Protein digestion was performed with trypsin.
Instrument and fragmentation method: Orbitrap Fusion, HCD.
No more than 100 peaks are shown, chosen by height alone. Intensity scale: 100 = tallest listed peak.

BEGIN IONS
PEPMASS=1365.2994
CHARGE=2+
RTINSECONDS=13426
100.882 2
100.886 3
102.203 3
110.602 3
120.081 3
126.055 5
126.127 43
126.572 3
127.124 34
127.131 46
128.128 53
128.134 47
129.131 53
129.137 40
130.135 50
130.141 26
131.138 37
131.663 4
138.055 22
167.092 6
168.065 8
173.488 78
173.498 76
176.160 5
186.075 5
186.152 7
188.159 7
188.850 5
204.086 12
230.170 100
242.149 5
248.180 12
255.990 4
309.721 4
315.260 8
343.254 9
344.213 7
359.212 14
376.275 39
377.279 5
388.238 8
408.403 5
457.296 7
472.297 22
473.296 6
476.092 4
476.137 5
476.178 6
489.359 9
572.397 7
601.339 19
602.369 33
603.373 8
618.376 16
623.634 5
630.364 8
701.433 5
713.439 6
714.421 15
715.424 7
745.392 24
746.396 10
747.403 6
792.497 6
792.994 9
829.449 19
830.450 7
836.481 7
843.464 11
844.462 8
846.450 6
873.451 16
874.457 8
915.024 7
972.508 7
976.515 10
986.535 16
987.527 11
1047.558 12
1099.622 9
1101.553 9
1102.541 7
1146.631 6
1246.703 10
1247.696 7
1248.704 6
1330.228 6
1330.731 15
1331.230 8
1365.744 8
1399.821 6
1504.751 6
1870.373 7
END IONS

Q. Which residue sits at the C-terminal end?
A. K = lysine.

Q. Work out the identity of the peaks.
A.
y(1): 376.275
y(3): 602.369
y(4): 701.433
y(10)^2+: 792.497
b(1): 359.212
b(2): 472.297
b(3): 601.339
b(4): 714.421
b(5): 829.449
b(6): 976.515
b(7): 1047.558
b(8): 1146.631
b(12)^2+: 915.024
immonium F: 120.081
cleaved tag: 230.170
tag reporter: 126.127
tag reporter: 127.124
tag reporter: 127.131
tag reporter: 128.128
tag reporter: 128.134
tag reporter: 129.131
tag reporter: 129.137
tag reporter: 130.135
tag reporter: 130.141
tag reporter: 131.138
y(1) iso1: 377.279
b(2) iso1: 473.296
y(3) iso1: 603.373
b(4) iso1: 715.424
y(10)^2+ iso1: 792.994
b(5) iso1: 830.450

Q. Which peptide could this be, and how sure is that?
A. [+229.1629]-EIELDFAVPLK[+229.1629]DVTVPEK[+229.1629]
Confidence: very strong, 99%

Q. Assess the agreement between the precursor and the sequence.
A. The theoretical value, m/z 1365.3008, yields a relative error of -1.1 ppm.

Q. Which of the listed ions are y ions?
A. y1, y3, y4 and y10.